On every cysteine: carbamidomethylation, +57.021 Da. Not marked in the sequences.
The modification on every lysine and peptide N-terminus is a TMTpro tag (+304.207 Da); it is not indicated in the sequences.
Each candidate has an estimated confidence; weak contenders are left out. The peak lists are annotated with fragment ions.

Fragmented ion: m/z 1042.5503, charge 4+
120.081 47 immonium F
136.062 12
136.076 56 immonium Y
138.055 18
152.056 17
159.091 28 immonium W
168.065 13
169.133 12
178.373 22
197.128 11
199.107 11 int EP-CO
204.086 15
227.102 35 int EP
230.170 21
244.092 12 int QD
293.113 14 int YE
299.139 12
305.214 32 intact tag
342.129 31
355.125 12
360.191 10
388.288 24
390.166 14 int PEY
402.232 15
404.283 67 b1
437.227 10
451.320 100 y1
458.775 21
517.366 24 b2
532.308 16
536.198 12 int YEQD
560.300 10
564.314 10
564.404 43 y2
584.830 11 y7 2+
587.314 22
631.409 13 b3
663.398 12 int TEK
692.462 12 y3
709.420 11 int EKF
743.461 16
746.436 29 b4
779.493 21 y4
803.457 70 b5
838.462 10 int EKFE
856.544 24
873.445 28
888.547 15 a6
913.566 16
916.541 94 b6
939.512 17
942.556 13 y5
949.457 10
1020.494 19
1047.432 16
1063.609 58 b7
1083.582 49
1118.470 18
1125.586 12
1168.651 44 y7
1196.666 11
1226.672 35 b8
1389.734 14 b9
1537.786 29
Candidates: {"VINDGLFYYEQDLWTEKFEPEYSQIK": 0.99}
Modifications: only the fixed ones; Calculated monoisotopic mass: 4166.1710 Da; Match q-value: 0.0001; Precursor neutral mass: 4166.172 Da; Residues whose order the peaks leave open: E10-E19, P20-E21

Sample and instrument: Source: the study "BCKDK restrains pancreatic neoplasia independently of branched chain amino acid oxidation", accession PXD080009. The biological source of the sample is Mus musculus. Experimental condition: material: pancreas tissue; extract: phosphopeptide enrichment (Fe-NTA). Enzyme: trypsin. The instrument in this experiment was Orbitrap Fusion Lumos; ions were fragmented by HCD.